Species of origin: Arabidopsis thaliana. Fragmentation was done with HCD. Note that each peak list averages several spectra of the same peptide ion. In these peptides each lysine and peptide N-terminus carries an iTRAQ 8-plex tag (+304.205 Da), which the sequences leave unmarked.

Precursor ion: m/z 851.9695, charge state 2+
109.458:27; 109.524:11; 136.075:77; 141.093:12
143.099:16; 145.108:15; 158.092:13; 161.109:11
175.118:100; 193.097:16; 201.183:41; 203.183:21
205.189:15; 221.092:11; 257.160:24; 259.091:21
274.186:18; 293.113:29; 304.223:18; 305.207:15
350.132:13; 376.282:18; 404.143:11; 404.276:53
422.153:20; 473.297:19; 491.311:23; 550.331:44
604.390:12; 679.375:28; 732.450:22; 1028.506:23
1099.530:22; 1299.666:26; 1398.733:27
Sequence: VSLAGYEEYIVR (0.99)
Formula: C71[13C]7H123N18[15N]O23
Theoretical neutral mass: 1701.9244 Da
Explained intensity: 75%
Bonds covered: 9 of 11
Order taken from the database: Y6-E7, Y9-I10
Annotation: immonium Y (136.075) | y1-NH3 (158.092) | y1 (175.118) | internal GY-CO (193.097) | internal GY (221.092) | y2-NH3 (257.160) | internal EE (259.091) | y2 (274.186) | internal YE (293.113) | intact tag (305.207) | internal GYE (350.132) | a1 (376.282) | internal YEE-H2O (404.143) | b1 (404.276) | internal YEE (422.153) | b2-H2O (473.297) | b2 (491.311) | y4 (550.331) | b3 (604.390) | y5 (679.375) | b5 (732.450) | y8 (1028.506) | y9 (1099.530) | y11 (1299.666)